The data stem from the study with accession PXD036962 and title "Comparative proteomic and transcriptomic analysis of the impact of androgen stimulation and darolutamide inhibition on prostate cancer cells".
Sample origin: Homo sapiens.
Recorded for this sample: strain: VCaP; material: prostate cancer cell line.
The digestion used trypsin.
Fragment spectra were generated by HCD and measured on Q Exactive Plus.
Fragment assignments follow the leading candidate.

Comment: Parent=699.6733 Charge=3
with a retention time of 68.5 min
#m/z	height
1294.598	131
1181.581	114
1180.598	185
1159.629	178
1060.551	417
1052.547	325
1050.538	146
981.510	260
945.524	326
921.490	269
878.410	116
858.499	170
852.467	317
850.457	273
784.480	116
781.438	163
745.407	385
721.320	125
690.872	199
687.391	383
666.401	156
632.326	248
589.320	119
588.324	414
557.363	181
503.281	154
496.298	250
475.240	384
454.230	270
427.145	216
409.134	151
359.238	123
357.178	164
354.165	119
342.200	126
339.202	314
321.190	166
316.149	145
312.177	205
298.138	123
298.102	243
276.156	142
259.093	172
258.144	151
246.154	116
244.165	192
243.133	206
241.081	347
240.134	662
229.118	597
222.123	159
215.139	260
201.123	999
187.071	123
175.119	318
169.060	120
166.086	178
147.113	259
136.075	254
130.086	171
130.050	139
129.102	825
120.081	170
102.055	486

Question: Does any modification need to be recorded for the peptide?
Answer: Yes, report carbamidomethylation on C8.

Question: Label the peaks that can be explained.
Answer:
  102.055 immonium E
  175.119 y1
  201.123 a2
  229.118 b2
  240.134 internal LSG-18
  246.154 y2
  258.144 internal LSG
  342.200 b3
  357.178 internal ADAV
  359.238 y3
  496.298 y4
  666.401 y6
  781.438 y7
  852.467 y8
  878.410 y17^2
  981.510 y9
  1052.547 y10
  1180.598 y11

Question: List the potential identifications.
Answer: DLLSGAAC(+57.02)EQAEADAVHLAR (near certain)
Likely also present: EGEELVM(+15.99)DEEAYVLYHR, 3+, precursor 699.99. Ions: b2 187.071, y2 312.177, y3 475.240, y4 588.324, y5 687.391, y6 850.457, y7 921.490, y8 1050.538, y10 1294.598